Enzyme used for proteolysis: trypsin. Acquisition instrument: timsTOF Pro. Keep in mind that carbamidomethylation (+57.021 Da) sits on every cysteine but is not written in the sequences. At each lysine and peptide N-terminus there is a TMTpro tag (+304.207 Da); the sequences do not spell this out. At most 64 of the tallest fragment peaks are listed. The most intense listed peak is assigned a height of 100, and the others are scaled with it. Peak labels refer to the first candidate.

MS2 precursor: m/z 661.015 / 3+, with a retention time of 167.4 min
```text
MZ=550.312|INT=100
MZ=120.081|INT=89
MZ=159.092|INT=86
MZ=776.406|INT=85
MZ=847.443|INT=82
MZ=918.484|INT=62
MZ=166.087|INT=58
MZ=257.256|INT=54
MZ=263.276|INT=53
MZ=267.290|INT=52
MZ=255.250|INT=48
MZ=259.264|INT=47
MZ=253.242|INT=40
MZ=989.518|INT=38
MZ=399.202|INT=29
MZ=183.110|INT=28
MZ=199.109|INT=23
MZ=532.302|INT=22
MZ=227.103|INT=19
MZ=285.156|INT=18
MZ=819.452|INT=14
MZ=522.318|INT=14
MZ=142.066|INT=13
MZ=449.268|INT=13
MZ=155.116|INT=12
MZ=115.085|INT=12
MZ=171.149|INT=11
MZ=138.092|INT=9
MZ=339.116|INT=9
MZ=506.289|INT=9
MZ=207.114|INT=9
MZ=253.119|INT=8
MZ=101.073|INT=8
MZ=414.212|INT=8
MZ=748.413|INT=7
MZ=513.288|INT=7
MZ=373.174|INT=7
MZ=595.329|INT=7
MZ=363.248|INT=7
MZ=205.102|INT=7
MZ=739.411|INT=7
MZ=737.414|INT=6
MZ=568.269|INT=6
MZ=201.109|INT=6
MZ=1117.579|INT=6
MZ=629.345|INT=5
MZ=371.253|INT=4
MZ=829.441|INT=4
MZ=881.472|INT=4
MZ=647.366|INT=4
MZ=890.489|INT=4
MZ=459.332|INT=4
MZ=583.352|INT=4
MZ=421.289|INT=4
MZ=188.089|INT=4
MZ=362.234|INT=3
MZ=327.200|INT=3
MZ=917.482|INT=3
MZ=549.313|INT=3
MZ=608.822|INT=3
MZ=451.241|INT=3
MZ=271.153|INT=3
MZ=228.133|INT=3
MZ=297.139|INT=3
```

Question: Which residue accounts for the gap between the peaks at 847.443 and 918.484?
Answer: Difference 71.041, in line with alanine (A) (residue mass 71.037).

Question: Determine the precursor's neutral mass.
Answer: In daltons, 1980.023, from (m/z − 1.00728) × 3.

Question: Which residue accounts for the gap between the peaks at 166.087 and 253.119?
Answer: The observed gap, 87.032, agrees with the residue mass of serine (S), 87.032.

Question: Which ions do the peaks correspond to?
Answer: [(120.081, "F immonium"), (159.092, "W immonium"), (166.087, "y1"), (199.109, "internal TP"), (227.103, "internal PE"), (228.133, "internal QV"), (253.119, "y2"), (327.200, "internal QVV"), (362.234, "b1"), (414.212, "internal VQW"), (449.268, "b2"), (522.318, "a3"), (532.302, "b3-H2O"), (550.312, "b3"), (568.269, "internal PEAAAQ"), (647.366, "b4"), (748.413, "a5"), (776.406, "b5"), (819.452, "a6"), (829.441, "b6-H2O"), (847.443, "b6"), (890.489, "a7"), (918.484, "b7"), (989.518, "b8"), (1117.579, "b9")]

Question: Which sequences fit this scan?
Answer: {"GSTPEAAAQVVQWVSF": "99%"}